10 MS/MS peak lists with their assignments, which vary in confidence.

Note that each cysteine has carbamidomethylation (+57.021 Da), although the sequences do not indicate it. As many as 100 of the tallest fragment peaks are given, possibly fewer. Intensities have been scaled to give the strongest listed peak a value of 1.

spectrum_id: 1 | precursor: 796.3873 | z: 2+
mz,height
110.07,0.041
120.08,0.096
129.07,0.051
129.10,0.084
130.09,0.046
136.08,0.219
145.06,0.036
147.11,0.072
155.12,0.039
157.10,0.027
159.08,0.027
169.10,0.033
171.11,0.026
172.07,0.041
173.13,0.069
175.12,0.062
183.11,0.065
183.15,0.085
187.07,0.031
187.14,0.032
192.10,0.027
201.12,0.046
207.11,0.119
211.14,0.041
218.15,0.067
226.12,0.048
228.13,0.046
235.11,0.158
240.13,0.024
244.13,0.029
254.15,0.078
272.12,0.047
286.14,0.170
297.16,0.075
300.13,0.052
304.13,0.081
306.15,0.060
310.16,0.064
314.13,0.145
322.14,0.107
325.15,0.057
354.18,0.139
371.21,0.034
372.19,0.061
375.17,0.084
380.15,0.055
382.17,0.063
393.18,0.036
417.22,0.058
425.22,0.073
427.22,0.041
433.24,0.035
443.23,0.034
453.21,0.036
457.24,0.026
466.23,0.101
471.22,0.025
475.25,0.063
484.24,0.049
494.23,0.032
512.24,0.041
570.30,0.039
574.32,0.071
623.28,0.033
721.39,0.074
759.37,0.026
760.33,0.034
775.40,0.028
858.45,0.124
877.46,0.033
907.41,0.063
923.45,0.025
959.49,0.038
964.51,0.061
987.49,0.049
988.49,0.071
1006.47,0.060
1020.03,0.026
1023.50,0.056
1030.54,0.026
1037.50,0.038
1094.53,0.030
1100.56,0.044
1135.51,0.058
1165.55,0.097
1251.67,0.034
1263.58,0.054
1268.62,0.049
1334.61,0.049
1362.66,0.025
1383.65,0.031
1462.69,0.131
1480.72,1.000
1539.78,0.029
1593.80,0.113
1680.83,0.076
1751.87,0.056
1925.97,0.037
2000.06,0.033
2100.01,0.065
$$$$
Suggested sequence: [Formyl]-GDLLGANDAYEQGLK (prob. 0.70)
Ion assignments:
147.11,y1 +K
574.32,y5
923.45,y8 +DAY
1165.55,y11 +GAN
314.13,b3 +[Formyl]-GDL
427.22,b4 +L
484.24,b5 +G
129.10,y1-H2O
130.09,y1-NH3
466.23,b5-H2O
286.14,a3
136.08,imm. Y

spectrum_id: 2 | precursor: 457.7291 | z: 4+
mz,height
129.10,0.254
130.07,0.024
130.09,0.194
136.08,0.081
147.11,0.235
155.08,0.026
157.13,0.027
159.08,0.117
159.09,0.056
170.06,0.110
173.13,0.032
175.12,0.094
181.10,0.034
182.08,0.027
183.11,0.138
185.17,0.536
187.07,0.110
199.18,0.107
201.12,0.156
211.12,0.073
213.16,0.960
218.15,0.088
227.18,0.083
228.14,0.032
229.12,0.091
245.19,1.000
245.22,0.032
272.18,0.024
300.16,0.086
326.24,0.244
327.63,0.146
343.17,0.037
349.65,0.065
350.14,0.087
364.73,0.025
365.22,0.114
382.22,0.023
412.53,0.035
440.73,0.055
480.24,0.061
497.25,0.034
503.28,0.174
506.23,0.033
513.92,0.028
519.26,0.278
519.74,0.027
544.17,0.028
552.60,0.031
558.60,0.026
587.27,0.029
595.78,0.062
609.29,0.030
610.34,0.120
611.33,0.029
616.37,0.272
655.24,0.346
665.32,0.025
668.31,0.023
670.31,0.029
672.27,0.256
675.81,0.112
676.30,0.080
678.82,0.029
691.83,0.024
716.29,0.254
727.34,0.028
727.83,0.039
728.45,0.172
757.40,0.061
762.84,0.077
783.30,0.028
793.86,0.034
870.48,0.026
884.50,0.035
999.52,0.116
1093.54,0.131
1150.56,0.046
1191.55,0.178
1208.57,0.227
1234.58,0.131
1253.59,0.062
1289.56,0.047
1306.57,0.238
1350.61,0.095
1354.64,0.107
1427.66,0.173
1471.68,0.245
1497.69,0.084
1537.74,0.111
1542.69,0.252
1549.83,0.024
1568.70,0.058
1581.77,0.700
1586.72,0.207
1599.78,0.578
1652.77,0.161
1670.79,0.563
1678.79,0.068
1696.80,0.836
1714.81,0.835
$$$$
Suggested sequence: LDARPGLFLEPTDFAK plus a calcium ion in place of two protons (+37.947 Da), site not determined (prob. 0.90)
Protein: Pyruvate carboxylase (SMACR_05967, A0A8S8ZUM7); Location: 944-959
Ion assignments:
147.11,y1 +K
218.15,y2 +A
365.22,y3 +F
183.11,y3++
480.24,y4 +D
1599.78,y14
1714.81,y15 +D
229.12,b2 +LD
300.16,b3 +A
870.48,b8
1150.56,b10 +LE[Cation:Ca]
129.10,y1-H2O
130.09,y1-NH3
1354.64,y12-H2O
1581.77,y14-H2O
1696.80,y15-H2O
201.12,a2
343.17,internal DAR
382.22,internal ARPG

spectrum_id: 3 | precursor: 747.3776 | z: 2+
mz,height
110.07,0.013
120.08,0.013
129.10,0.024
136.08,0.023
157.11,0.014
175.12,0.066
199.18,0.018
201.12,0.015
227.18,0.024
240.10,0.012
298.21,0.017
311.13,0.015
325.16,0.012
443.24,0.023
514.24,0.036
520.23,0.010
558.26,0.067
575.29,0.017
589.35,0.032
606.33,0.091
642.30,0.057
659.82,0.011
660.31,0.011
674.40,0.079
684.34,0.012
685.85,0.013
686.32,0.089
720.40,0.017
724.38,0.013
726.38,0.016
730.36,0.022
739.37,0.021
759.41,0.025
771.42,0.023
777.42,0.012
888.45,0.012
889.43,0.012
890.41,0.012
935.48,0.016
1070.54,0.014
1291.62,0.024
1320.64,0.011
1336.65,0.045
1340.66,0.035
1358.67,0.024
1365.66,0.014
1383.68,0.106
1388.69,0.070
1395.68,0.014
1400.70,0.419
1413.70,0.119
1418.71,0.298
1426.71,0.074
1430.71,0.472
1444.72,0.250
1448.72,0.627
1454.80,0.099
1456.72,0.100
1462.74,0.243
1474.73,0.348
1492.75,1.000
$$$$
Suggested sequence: unidentified

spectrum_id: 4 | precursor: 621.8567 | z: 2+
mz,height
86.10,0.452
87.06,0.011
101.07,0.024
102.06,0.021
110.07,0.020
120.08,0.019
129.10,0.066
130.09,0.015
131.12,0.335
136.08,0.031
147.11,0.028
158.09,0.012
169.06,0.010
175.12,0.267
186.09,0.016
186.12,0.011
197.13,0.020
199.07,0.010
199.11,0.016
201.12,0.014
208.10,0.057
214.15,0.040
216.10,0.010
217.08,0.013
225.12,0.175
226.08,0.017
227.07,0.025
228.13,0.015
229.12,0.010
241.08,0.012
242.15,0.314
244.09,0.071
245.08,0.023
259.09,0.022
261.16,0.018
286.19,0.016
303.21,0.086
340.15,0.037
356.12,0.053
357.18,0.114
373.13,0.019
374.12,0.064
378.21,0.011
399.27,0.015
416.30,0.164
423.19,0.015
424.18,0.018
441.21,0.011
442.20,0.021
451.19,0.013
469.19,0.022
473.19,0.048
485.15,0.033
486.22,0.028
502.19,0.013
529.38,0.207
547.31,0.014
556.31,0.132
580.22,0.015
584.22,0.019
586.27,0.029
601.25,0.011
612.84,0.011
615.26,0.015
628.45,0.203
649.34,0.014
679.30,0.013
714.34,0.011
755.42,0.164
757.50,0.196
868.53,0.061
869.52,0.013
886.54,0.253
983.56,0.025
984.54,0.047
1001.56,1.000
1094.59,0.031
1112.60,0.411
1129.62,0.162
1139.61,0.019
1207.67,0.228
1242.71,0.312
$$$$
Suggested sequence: QDEEVILKLR (prob. 0.95) / QDEEVILLKR (prob. 0.05)
Modified residues: none; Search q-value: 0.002; Protein: Biotin carboxylase (SMACR_09567, A0A8S8ZG96); Location: 940-949; Residues the ladder does not order: Q1-D2, K8-L9
Ion assignments (top candidate):
175.12,y1 +R
416.30,y3 +KL
529.38,y4 +L
244.09,b2 +QD
373.13,b3 +E
502.19,b4 +E
601.25,b5 +V
714.34,b6 +I
158.09,y1-NH3
399.27,y3-NH3
226.08,b2-H2O
227.07,b2-NH3
356.12,b3-NH3
485.15,b4-NH3
584.22,b5-NH3
101.07,a1
216.10,a2
612.84,parent-H2O++
1242.71,parent
374.12,internal DEE
473.19,internal DEEV
86.10,imm. L/I
102.06,imm. E

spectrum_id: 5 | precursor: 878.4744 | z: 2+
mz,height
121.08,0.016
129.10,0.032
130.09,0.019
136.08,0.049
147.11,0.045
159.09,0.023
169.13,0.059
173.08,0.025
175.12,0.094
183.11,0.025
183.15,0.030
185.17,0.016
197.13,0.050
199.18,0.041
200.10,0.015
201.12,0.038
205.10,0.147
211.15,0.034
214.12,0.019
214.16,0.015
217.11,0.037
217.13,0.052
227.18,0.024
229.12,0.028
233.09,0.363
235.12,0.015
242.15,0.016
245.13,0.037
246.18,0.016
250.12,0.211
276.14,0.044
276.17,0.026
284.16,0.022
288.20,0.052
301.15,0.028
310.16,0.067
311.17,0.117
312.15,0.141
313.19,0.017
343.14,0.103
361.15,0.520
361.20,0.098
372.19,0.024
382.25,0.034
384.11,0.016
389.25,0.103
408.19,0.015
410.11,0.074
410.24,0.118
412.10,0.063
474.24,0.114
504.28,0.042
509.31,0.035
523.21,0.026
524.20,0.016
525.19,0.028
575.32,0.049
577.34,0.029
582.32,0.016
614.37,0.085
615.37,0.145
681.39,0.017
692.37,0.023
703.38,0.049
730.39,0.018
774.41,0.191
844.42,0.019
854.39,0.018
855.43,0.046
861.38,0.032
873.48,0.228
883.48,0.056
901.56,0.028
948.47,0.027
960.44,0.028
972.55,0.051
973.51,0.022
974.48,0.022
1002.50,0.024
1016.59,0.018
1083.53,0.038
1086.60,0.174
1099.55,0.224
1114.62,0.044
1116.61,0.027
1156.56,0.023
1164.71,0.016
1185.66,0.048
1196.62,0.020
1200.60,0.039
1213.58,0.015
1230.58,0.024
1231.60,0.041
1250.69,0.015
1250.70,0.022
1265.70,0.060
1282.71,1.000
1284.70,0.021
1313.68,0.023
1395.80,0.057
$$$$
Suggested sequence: [Formyl]-GFQLPVNVVAQADLTR (prob. 0.85)
Modified residues: formylation on the N-terminus; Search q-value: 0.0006; Protein: Large ribosomal subunit protein uL4 C-terminal domain-containing protein (SMACR_02606, A0A8S9A057); Location: 272-287; Residues the ladder does not order: G1-F2
Ion assignments:
175.12,y1 +R
276.17,y2 +T
389.25,y3 +L
504.28,y4 +D
575.32,y5 +A
703.38,y6 +Q
774.41,y7 +A
873.48,y8 +V
972.55,y9 +V
1086.60,y10 +N
1185.66,y11 +V
1282.71,y12 +P
1395.80,y13 +L
233.09,b2 +[Formyl]-GF
361.15,b3 +Q
474.24,b4 +L
883.48,b8
1265.70,y12-NH3
343.14,b3-H2O
205.10,a2
169.13,internal PV-CO
183.15,internal LP-CO
197.13,internal PV
200.10,internal AQ
201.12,internal DL-CO
211.15,internal LP
214.12,internal VN
214.16,internal QL-CO
229.12,internal DL
242.15,internal QL
276.14,internal FQ
311.17,internal PVN
410.24,internal PVNV
509.31,internal PVNVV

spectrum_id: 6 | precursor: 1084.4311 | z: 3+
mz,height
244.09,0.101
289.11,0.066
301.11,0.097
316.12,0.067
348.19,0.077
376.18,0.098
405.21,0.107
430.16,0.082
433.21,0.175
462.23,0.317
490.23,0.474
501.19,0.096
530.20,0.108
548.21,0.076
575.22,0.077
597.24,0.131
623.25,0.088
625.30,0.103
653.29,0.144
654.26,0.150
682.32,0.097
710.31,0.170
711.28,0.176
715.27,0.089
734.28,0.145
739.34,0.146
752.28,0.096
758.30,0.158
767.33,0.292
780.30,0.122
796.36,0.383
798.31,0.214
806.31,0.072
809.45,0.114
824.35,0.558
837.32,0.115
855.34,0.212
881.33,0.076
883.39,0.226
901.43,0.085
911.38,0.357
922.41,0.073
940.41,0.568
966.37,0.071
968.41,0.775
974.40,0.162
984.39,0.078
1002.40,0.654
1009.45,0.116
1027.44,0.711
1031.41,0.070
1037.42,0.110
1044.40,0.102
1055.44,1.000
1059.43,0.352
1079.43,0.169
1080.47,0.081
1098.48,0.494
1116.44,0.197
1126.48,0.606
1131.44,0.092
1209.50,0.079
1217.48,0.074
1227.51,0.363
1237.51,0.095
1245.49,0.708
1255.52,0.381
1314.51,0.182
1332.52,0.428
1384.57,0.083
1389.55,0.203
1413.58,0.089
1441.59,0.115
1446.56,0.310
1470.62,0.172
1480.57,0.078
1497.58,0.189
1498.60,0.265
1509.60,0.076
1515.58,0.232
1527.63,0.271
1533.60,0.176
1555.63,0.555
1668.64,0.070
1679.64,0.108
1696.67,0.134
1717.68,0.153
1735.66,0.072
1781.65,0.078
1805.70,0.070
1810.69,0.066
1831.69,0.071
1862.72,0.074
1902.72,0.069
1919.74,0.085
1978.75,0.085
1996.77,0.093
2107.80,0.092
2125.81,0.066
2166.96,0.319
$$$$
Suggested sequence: GGSGGSHGGGSGFGGESGGSYGGGEEASGSGGGYGGGS[Formyl]GK (prob. 0.70) / GGSGGSHGGGSGFGGESGGSYGGGEEAS[Formyl]GSGGGYGGGSGK (prob. 0.10)
Ion assignments (top candidate):
376.18,y4
433.21,y5 +G
490.23,y6 +G
653.29,y7 +Y
710.31,y8 +G
767.33,y9 +G
824.35,y10 +G
911.38,y11 +S
968.41,y12 +G
1055.44,y13 +S
1126.48,y14 +A
1255.52,y15 +E
1384.57,y16 +E
1441.59,y17 +G
1498.60,y18 +G
1555.63,y19 +G
1862.72,y22 +GSY
597.24,b8
654.26,b9 +G
711.28,b10 +G
798.31,b11 +S
855.34,b12 +G
1002.40,b13 +F
1059.43,b14 +G
1116.44,b15 +G
1245.49,b16 +E
623.25,b16++
1332.52,b17 +S
1389.55,b18 +G
1446.56,b19 +G
1533.60,b20 +S
1696.67,b21 +Y
1810.69,b23 +GG
1996.77,b25 +GE
2125.81,b26 +E
1037.42,y13-H2O
1237.51,y15-H2O
1902.72,y23-NH3
780.30,b11-H2O
837.32,b12-H2O
984.39,b13-H2O
1314.51,b17-H2O
1515.58,b20-H2O
758.30,b20-H2O++
1735.66,b22-H2O
1978.75,b25-H2O
2107.80,b26-H2O
974.40,a13
244.09,internal GGE
289.11,internal SGGS
301.11,internal GGGE

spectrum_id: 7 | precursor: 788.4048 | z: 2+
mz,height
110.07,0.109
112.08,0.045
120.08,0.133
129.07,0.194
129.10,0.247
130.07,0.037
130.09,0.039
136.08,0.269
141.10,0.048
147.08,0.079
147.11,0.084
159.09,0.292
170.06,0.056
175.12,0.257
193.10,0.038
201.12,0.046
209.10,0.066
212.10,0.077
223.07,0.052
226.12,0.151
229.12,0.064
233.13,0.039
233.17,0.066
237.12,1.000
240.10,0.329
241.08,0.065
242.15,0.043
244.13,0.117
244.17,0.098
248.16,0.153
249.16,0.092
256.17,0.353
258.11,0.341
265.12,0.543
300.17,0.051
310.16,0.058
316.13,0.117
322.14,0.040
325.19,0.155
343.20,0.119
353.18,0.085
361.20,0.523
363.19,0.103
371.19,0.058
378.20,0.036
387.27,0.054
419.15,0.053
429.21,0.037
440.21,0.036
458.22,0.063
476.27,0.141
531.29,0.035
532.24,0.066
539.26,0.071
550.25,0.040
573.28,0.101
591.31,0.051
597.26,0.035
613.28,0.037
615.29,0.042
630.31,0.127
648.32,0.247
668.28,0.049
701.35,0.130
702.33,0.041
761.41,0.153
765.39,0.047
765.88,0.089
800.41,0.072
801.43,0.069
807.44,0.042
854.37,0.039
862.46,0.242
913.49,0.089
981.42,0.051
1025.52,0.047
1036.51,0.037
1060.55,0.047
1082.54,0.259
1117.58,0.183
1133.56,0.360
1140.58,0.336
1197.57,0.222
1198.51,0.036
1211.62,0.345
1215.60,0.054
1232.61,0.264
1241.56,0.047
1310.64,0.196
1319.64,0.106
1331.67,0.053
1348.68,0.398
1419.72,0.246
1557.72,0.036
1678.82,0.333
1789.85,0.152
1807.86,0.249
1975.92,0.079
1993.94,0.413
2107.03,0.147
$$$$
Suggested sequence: DKVN[Deamidated]GFLVAPGDWR with an M+1 precursor (prob. 0.90)
Modified residues: deamidation on N4; Protein: Glycosyl transferase family 1 domain-containing protein (SMACR_05699, A0A8S8ZNX9); Location: 765-778; Residues the ladder does not order: D1-K2, V8-A9, P10-D12
Ion assignments:
175.12,y1 +R
361.20,y2 +W
630.31,y5 +PGD
800.41,y7 +VA
913.49,y8 +L
1060.55,y9 +F
1117.58,y10 +G
1232.61,y11 +N[Deamidated]
1331.67,y12 +V
244.13,b2 +DK
343.20,b3 +V
458.22,b4 +N[Deamidated]
613.28,y5-NH3
1215.60,y11-NH3
226.12,b2-H2O
325.19,b3-H2O
440.21,b4-H2O
1025.52,b10-NH3
1082.54,b11-NH3
1197.57,b12-NH3
120.08,imm. F
159.09,imm. W

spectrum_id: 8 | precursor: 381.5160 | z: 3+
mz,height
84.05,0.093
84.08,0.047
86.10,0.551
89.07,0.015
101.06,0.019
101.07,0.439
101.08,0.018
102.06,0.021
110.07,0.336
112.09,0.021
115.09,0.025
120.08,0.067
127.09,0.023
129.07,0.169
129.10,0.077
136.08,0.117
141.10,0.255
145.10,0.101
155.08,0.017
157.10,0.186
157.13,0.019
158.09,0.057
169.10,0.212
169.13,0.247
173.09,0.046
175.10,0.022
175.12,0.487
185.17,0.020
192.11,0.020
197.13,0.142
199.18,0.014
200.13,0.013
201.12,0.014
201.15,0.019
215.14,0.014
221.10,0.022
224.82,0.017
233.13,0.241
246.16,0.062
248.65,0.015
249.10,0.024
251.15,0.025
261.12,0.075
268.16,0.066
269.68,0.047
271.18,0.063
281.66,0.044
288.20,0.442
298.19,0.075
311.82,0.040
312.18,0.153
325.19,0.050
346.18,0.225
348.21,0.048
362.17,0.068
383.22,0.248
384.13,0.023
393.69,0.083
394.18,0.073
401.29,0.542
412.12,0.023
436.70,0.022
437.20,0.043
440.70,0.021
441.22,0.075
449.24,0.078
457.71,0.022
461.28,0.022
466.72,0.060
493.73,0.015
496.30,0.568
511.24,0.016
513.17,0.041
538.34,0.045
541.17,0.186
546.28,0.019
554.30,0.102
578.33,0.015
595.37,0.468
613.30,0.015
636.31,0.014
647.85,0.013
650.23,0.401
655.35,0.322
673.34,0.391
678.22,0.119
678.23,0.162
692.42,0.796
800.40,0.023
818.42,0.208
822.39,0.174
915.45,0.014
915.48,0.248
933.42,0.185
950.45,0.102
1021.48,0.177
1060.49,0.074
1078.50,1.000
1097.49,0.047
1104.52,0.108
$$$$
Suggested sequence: none found

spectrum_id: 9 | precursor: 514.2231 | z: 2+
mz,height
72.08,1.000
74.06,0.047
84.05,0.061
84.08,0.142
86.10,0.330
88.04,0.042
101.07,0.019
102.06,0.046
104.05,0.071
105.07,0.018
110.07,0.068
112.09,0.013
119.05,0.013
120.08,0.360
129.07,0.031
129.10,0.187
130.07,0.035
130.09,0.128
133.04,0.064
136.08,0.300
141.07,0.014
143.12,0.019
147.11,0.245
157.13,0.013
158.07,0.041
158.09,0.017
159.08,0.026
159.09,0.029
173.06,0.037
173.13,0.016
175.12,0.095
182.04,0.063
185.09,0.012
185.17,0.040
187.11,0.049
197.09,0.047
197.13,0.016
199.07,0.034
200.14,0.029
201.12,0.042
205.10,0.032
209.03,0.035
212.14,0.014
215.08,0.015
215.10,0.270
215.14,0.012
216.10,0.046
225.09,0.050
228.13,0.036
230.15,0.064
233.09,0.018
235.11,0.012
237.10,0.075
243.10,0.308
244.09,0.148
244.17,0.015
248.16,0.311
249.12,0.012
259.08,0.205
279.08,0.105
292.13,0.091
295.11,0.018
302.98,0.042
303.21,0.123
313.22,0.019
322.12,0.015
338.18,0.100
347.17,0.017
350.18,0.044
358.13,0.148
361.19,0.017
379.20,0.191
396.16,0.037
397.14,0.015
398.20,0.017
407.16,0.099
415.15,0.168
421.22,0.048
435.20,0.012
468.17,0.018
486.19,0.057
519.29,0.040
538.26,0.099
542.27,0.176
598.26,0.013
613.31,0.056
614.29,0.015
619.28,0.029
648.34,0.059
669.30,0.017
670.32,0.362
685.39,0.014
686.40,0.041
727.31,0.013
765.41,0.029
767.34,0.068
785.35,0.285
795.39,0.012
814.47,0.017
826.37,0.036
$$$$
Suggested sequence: [Formyl]-DVDGAYMTK (prob. 0.90)
Modified residues: formylation on the N-terminus; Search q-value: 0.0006; Protein: Keratin, type II cytoskeletal 1 (KRT1, P04264); Location: 290-298; Residues the ladder does not order: D1-V2
Ion assignments:
147.11,y1 +K
248.16,y2 +T
379.20,y3 +M
542.27,y4 +Y
613.31,y5 +A
670.32,y6 +G
785.35,y7 +D
243.10,b2 +[Formyl]-DV
358.13,b3 +D
415.15,b4 +G
486.19,b5 +A
129.10,y1-H2O
130.09,y1-NH3
230.15,y2-H2O
361.19,y3-H2O
767.34,y7-H2O
225.09,b2-H2O
397.14,b4-H2O
468.17,b5-H2O
215.10,a2
101.07,internal GA-CO
129.07,internal GA
173.06,internal DG
233.09,internal MT
235.11,internal AY
244.09,internal DGA
292.13,internal GAY
295.11,internal YM
396.16,internal YMT
407.16,internal DGAY
72.08,imm. V
74.06,imm. T
84.08,imm. K-NH3
88.04,imm. D
104.05,imm. M
136.08,imm. Y

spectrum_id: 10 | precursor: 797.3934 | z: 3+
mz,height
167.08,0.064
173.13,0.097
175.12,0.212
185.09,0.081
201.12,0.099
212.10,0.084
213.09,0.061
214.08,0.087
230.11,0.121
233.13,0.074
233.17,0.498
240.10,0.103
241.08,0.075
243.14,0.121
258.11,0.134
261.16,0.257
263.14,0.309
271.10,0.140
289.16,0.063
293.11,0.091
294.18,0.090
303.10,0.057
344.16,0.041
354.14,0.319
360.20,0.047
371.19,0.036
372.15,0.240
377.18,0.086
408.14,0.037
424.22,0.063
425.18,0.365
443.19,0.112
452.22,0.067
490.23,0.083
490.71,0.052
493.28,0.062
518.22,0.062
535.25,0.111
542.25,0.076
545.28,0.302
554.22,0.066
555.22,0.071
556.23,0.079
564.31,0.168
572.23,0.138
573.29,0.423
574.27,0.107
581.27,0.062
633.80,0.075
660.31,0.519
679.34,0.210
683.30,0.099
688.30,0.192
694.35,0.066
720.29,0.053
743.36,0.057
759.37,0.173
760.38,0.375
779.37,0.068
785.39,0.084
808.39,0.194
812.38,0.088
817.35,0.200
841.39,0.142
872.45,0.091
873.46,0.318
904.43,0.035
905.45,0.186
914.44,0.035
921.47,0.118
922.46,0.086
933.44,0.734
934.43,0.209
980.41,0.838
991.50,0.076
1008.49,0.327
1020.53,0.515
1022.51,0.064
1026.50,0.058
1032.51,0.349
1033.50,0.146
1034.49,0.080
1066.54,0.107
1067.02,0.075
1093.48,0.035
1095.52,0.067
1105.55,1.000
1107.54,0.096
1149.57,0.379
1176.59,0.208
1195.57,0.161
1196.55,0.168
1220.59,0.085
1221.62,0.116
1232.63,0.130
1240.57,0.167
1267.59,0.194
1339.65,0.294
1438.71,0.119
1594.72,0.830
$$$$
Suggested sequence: QELESNLHVYAPSLEDAQAFK with an M+1 precursor (prob. 0.90)
Modified residues: none; Protein: glucokinase (SMACR_01265, A0A8S8ZXR2); Location: 579-599; Residues the ladder does not order: Q1-E2, E4-V9, P12-S13, Q18-A19, F20-K21
Ion assignments:
294.18,y2 +FK
493.28,y4 +QA
564.31,y5 +A
679.34,y6 +D
808.39,y7 +E
921.47,y8 +L
1105.55,y10 +PS
1176.59,y11 +A
1339.65,y12 +Y
1066.54,y19++
258.11,b2 +QE
371.19,b3 +L
240.10,b2-H2O
241.08,b2-NH3
683.30,b6-H2O
933.44,b8-H2O
934.43,b8-NH3
1032.51,b9-H2O
1033.50,b9-NH3
1195.57,b10-H2O
1196.55,b10-NH3
633.80,b11-H2O++
230.11,a2
452.22,internal SNLH
542.25,internal PSLED

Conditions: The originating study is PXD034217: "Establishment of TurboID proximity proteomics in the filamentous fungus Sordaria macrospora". The sample comes from Sordaria macrospora. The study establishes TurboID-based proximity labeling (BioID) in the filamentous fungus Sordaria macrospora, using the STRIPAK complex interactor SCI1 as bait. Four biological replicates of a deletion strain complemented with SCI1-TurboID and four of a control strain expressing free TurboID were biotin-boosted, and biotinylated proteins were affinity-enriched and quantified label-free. The peptides come from proteins digested with trypsin. Tandem mass spectra were obtained on Q Exactive HF. The peak lists were processed by MaxQuant, which moves fragments of known charge to their 1+ m/z.